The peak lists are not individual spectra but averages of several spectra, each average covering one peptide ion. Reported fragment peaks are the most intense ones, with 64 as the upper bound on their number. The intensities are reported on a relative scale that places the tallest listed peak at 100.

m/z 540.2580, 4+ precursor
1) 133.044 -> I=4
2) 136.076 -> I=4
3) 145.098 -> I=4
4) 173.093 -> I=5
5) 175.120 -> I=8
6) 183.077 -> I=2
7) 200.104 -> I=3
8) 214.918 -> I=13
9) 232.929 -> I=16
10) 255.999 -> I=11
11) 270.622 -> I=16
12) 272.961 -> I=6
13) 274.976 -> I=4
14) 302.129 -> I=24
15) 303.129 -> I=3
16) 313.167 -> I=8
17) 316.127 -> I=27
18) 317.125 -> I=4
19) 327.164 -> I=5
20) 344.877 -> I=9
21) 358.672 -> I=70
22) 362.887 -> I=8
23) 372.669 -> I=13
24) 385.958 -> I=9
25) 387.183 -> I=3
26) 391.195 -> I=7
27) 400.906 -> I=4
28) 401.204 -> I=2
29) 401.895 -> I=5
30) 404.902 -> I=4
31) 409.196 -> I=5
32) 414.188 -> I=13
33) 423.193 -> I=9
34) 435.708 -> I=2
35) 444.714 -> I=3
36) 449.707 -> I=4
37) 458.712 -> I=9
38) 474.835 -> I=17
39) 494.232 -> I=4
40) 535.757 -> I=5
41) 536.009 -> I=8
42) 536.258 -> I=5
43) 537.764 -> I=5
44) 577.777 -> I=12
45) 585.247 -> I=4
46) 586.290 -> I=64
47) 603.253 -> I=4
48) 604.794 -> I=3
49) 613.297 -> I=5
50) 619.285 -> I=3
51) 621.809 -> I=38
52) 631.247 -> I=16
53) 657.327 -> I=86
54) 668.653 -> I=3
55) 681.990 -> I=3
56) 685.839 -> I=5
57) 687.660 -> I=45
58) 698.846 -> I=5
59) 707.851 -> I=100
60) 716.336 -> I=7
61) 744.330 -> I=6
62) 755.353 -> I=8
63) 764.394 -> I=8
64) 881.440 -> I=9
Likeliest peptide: PGRC(cam)C(cam)ITAAPYRGISC(cam)YR (0.99)
PTMs: carbamidomethylation on C4, carbamidomethylation on C5 and carbamidomethylation on C16; Chemical formula: C90H144N30O26S3; Explained intensity: 66%; Bonds covered: 11 of 17; Order not shown by the fragments: R3-C5, Y11-R12, G13-I14, S15-Y17
Fragment ions:
- 707.851: y12^2
- 657.327: y11^2
- 586.290: y9^2
- 687.660: y17^3
- 621.809: y10^2
- 316.127: b5^2
- 631.247: b5
- 414.188: b7-H2O^2
- 372.669: b6^2
- 577.777: y9-NH3^2
- 423.193: b7^2
- 458.712: b8^2
- 175.120: y1
- 536.009: p-NH3^4
- 755.353: y6
- 764.394: y13^2
- 391.195: y9^3
- 716.336: a6
- 744.330: b6
- 536.258: p-NH3^4+i
- 537.764: y8^2
- 698.846: y12-H2O^2
- 535.757: p-H2O^4
- 613.297: y10-NH3^2
- 173.093: internal-TA
- 449.707: b8-H2O^2
- 494.232: b9^2
- 585.247: y4
- 603.253: a5
- 145.098: internal-TA-CO
- 133.044: imm. C(cam)
- 136.076: imm. Y
- 668.653: y16^3

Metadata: Species of origin: Homo sapiens. These are HCD spectra.